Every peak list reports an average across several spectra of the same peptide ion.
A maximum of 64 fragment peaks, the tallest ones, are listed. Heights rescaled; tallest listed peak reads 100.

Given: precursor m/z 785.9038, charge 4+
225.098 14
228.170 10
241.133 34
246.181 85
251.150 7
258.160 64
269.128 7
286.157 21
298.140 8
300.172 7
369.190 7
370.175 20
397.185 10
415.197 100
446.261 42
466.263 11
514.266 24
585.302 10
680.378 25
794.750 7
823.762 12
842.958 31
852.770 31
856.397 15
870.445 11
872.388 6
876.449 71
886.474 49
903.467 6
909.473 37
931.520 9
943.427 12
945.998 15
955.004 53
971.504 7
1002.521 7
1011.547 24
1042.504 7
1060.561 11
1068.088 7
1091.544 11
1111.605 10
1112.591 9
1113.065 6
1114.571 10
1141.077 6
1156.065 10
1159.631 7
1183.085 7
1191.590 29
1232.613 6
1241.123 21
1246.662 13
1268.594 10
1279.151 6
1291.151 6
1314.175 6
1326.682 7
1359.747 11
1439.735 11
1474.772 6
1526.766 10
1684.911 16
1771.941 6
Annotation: 246.181 [y2 +VK], 446.261 [y4 +AE], 931.520 [y8], 466.263 [y8++], 1060.561 [y9 +E], 1159.631 [y10 +V], 1246.662 [y11 +S], 1359.747 [y12 +L], 680.378 [y12++], 1474.772 [y13 +D], 1684.911 [y15 +PI], 842.958 [y15++], 1771.941 [y16 +S], 886.474 [y16++], 955.004 [y17++ +H], 1011.547 [y18++ +L], 1068.088 [y19++ +L], 1111.605 [y20++ +S], 794.750 [y21+++ +C[Carbamidomethyl]], 823.762 [y22+++ +S], 852.770 [y23+++ +S], 1314.175 [y24++ +A], 876.449 [y24+++], 909.473 [y25+++ +V], 971.504 [y26+++ +W], 415.197 [b3 +DLW], 514.266 [b4 +V], 585.302 [b5 +A], 1156.065 [b21++], 228.170 [y2-H2O], 945.998 [y17-H2O++], 397.185 [b3-H2O], 225.098 [HS internal], 251.150 [LH internal], 258.160 [TR internal], 286.157 [WV internal], 300.172 [LW internal]
Best match: DLWVASSC[Carbamidomethyl]SLLHSPIDLSVETRLDAEVK (prob. 99%)
Elemental formula: C137H222N36O46S
Monoisotopic mass: 3139.5860 Da
From protein: 5-methyltetrahydropteroyltriglutamate--homocysteine methyltransferase (metE, P25665)
Taxon: Escherichia coli
Order not fixed by the main ion series: D1-L2, P14-I15, R22-D24, A25-E26, V27-K28

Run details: The analysed material came from Escherichia coli. Precursor fragmentation: HCD.